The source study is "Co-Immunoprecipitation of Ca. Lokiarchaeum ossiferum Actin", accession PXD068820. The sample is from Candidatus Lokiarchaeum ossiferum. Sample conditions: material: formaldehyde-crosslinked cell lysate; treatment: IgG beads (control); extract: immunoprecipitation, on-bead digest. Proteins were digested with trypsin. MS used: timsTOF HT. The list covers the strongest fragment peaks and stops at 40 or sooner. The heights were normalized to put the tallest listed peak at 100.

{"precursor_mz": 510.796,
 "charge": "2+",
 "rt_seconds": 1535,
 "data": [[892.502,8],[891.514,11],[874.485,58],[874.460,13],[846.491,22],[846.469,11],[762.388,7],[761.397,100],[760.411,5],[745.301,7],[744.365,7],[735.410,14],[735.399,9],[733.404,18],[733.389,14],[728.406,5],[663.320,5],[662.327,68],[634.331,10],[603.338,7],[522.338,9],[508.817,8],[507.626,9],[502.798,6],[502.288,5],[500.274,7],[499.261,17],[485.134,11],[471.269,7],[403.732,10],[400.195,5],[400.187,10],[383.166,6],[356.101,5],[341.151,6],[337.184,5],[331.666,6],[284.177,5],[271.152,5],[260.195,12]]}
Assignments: {"y2 +LK": 260.20, "y4 +YV": 522.34, "b2 +RN": 271.15, "b3 +E": 400.20, "b4 +V": 499.26, "b5 +Y": 662.33, "b5^2+": 331.67, "b6 +V": 761.40, "b7 +L": 874.49, "y6-NH3": 733.40, "y7-H2O": 846.47, "b3-NH3": 383.17, "b6-NH3": 744.37, "a4": 471.27, "a5": 634.33, "a7": 846.49, "prec-NH3^2+": 502.29}
Peptide call: RNEVYVLK
Probability correct: 99%
Bond coverage: 6 of 7 | Source protein: ABC transporter ATP-binding protein (NEF87_004682, A0ABY6I1E7) | Position in protein: 34-41 | Taxon: Candidatus Lokiarchaeum | Residues the ladder does not order: R1-N2